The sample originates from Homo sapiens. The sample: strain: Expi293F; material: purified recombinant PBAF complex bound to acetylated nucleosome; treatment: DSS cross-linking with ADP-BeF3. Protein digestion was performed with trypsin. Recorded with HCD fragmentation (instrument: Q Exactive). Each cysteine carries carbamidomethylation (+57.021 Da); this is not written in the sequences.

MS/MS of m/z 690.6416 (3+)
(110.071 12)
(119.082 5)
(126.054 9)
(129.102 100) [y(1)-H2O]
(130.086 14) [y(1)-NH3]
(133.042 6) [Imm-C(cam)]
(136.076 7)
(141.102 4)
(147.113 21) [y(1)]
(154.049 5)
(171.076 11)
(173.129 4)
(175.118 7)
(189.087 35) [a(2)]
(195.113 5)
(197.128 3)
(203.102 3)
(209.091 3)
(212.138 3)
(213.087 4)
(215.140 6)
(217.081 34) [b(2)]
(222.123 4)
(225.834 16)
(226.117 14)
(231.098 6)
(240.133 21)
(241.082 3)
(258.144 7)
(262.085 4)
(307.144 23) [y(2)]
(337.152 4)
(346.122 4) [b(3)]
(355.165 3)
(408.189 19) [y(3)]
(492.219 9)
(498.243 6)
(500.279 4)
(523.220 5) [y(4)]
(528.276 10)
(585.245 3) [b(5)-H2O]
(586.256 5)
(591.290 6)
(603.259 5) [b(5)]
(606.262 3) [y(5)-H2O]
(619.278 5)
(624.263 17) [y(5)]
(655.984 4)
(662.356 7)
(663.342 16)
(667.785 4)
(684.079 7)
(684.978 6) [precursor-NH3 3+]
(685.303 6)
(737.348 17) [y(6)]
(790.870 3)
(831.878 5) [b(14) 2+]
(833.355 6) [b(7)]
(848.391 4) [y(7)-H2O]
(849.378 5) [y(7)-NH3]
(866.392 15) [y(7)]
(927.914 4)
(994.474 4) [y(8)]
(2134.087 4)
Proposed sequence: SEEKETEENKELTDTCK
Assignment confidence: confident, 99%
Monoisotopic mass: 2068.9107 Da | Error: -3.7 ppm | Matched intensity: 56% | Bonds covered: 12 of 16 | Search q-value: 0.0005 | Species: Homo sapiens | Neutral mass: 2068.903 Da | Order taken from the database: S1-E2, K4-E5, T6-E7, E8-N9